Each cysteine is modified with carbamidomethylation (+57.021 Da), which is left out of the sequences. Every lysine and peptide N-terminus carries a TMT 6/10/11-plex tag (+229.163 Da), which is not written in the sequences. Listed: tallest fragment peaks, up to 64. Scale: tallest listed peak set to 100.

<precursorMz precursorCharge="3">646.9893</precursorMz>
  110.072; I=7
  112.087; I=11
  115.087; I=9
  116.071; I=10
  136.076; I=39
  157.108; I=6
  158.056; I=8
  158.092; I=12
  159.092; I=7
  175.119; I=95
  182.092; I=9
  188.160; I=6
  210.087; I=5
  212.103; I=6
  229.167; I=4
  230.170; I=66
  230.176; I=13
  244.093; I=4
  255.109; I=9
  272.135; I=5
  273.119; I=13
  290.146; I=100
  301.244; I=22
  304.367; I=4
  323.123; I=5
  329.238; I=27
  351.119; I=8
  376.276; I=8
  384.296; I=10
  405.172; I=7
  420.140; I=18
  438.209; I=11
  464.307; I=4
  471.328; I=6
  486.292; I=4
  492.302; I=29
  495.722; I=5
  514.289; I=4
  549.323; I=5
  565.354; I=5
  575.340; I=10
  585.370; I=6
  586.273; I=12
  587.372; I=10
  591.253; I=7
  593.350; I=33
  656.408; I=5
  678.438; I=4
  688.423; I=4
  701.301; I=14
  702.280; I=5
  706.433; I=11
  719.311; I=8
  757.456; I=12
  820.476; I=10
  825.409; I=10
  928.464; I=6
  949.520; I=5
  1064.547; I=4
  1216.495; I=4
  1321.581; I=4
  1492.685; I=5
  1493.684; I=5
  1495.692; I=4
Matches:
1. VYTLNEDRQWDDR (almost certain, 99%)
Mods: only the fixed ones | Elemental formula: C81[13C]4H128N23[15N]O28 | Calculated monoisotopic mass: 1937.9434 Da | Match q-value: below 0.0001 | Measured neutral mass: 1937.946 Da | Residues whose order the peaks leave open: none
Explained peaks:
112.087	immonium R-NH3
136.076	immonium Y
157.108	y(1)-H2O+
158.092	y(1)-NH3+
159.092	immonium W
175.119	y(1)+
230.170	intact tag
244.093	int. NE
272.135	y(2)-H2O+
273.119	y(2)-NH3+
290.146	y(2)+
301.244	a(1)+
329.238	b(1)+
405.172	y(3)+
438.209	y(6)++
464.307	a(2)+
492.302	b(2)+
495.722	y(7)++
565.354	a(3)+
575.340	b(3)-H2O+
586.273	int. DRQW
591.253	y(4)+
593.350	b(3)+
678.438	a(4)+
688.423	b(4)-H2O+
701.301	y(5)-H2O+
702.280	y(5)-NH3+
706.433	b(4)+
719.311	y(5)+
820.476	b(5)+
825.409	b(11)++
949.520	b(6)+
1064.547	b(7)+
1216.495	y(9)-NH3+

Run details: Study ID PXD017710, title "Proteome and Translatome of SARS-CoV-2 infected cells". The sample originates from Homo sapiens. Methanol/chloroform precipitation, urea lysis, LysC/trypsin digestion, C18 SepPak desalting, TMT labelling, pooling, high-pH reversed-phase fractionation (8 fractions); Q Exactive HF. Sample details: run type: fraction series; material: cells; fraction: 2. Protease used: trypsin. The spectra come from Q Exactive HF, and fragmentation was by HCD.